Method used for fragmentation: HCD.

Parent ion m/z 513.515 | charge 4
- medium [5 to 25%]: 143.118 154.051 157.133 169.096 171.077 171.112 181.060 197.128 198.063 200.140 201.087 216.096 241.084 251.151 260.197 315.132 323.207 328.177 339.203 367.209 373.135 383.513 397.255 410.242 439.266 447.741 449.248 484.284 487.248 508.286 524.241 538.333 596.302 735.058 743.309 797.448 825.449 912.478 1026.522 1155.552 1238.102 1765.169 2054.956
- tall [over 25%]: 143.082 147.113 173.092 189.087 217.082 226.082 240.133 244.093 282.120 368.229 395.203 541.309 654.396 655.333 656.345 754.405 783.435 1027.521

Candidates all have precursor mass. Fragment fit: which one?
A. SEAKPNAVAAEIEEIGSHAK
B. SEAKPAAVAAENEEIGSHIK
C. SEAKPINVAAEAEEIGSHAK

Select B (SEAKPAAVAAENEEIGSHIK).

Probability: 99%
Peak identities:
147.113,y1 +K
260.197,y2 +I
397.255,y3 +H
484.284,y4 +S
541.309,y5 +G
654.396,y6 +I
783.435,y7 +E
912.478,y8 +E
1026.522,y9 +N
1155.552,y10 +E
217.082,b2 +SE
655.333,b7
328.177,b7 2+
754.405,b8 +V
825.449,b9 +A
447.741,y8-H2O 2+
189.087,a2
797.448,a9
143.082,internal-AA
143.118,internal-AV-CO
169.096,internal-PA
171.112,internal-AV
173.092,internal-EA-CO
200.140,internal-AK
201.087,internal-EA
216.096,internal-EN-CO
226.082,internal-EN-H2O
240.133,internal-PAA
244.093,internal-EN
251.151,internal-HI
282.120,internal-GSH
315.132,internal-AEN
339.203,internal-PAAV
368.229,internal-AKPA
373.135,internal-ENE
395.203,internal-IGSH
410.242,internal-PAAVA
1027.521,y9 M+1